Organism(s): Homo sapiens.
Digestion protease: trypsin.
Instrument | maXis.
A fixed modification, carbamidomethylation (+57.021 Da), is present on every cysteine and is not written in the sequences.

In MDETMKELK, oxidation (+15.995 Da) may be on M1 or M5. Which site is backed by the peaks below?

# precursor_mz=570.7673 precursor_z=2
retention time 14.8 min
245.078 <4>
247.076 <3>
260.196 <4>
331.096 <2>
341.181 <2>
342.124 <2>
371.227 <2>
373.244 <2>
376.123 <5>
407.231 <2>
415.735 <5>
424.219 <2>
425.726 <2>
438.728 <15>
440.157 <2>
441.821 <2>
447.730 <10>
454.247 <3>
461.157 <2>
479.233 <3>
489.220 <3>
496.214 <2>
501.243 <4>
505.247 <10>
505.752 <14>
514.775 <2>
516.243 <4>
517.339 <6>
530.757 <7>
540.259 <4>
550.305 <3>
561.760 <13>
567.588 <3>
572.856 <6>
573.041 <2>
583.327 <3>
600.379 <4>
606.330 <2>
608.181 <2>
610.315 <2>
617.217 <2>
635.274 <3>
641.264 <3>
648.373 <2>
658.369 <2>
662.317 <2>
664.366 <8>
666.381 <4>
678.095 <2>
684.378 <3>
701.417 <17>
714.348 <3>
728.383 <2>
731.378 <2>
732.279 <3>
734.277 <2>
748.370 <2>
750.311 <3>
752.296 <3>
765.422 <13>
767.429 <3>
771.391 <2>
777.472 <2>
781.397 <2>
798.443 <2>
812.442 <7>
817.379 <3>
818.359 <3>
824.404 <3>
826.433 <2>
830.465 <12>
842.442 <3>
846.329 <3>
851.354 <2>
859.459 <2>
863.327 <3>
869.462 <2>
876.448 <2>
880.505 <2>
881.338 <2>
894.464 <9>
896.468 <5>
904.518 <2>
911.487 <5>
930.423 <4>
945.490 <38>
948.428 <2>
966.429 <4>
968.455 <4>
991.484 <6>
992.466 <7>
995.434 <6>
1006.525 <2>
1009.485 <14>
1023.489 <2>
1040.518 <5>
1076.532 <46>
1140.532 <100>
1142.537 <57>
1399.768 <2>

Answer: M5 (MDETM[Oxidation]KELK). There is a fit between y(7)^2 at 447.730, y(6) at 765.422 and y(8) at 1009.485 and M5, and none between y(7)^2 at 447.730, y(6) at 765.422 and y(8) at 1009.485 and M1.

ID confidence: 99%
Annotation:
- y(2), 260.196
- y(4), 517.339
- y(5), 664.366
- y(6), 765.422
- y(7), 894.464
- y(7)^2, 447.730
- y(8), 1009.485
- y(8)^2, 505.247
- b(2), 247.076
- b(3), 376.123
- b(6), 752.296
- b(7), 881.338
- y(3)-18, 371.227
- y(6)-64, 701.417
- y(7)-64, 830.465
- y(7)-18, 876.448
- y(7)-64^2, 415.735
- y(7)-18^2, 438.728
- y(8)-64, 945.490
- y(8)-18, 991.484
- y(8)-17, 992.466
- b(6)-18, 734.277
- b(7)-18, 863.327
- b(8)-64, 930.423
- parent-18^2, 561.760
- parent, 1140.532